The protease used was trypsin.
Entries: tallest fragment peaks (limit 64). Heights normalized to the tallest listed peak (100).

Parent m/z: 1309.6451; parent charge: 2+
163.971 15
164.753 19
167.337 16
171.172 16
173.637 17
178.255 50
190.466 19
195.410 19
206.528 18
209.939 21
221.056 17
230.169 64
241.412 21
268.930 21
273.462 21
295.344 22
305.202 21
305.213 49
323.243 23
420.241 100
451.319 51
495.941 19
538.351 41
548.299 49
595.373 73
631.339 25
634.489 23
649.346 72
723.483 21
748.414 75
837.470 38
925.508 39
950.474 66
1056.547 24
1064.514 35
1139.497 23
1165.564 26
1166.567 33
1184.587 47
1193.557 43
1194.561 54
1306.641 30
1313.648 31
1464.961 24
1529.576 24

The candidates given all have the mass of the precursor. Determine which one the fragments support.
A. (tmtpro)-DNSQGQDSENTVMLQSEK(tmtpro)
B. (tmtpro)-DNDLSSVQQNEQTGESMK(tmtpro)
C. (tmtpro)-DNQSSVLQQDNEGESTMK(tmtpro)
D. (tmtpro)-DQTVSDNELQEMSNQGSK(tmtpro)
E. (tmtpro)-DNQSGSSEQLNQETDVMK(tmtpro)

Pick D, (tmtpro)-DQTVSDNELQEMSNQGSK(tmtpro). Ion matches (b and y): 2 for A, 2 for B, 2 for C, 13 for D and 2 for E.

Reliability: confident, 99%
Annotation: intact tag at 305.213; b1 at 420.241; y1 at 451.319; y2 at 538.351; b2 at 548.299; y3 at 595.373; b3-H2O at 631.339; b3 at 649.346; b4 at 748.414; y5 at 837.470; b6 at 950.474; b7 at 1064.514; a8 at 1165.564; y8-H2O at 1166.567; y8 at 1184.587; b8 at 1193.557; b8 13C at 1194.561; b9 at 1306.641